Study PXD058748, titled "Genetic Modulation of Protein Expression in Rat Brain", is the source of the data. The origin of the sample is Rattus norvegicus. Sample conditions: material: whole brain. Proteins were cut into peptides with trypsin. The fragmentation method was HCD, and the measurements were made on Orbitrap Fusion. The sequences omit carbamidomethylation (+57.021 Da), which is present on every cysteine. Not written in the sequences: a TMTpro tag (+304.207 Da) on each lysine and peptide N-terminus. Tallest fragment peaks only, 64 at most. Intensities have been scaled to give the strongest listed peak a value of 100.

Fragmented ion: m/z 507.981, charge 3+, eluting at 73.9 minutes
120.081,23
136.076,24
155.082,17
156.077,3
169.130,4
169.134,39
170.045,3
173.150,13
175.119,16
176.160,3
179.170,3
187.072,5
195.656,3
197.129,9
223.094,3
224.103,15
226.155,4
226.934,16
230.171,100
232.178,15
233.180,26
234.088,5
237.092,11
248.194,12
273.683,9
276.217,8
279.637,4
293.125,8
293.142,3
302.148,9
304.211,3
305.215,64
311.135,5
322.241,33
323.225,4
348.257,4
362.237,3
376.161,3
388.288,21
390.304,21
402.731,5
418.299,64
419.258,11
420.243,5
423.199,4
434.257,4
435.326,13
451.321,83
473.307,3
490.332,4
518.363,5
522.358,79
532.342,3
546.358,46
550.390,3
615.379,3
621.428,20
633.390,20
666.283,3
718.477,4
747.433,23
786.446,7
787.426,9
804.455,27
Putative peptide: LQSNGPVAK
Certainty: 0.99
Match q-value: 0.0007
Neutral mass: 1520.921 Da
Residues whose order the peaks leave open: none
Explained peaks: 451.321 y1, 522.358 y2, 621.428 y3, 718.477 y4, 418.299 b1, 546.358 b2, 633.390 b3, 747.433 b4, 804.455 b5, 615.379 b3-18, 786.446 b5-18, 787.426 b5-17, 390.304 a1, 518.363 a2, 155.082 int(GP), 169.134 int(PV-28), 197.129 int(PV), 305.215 intact tag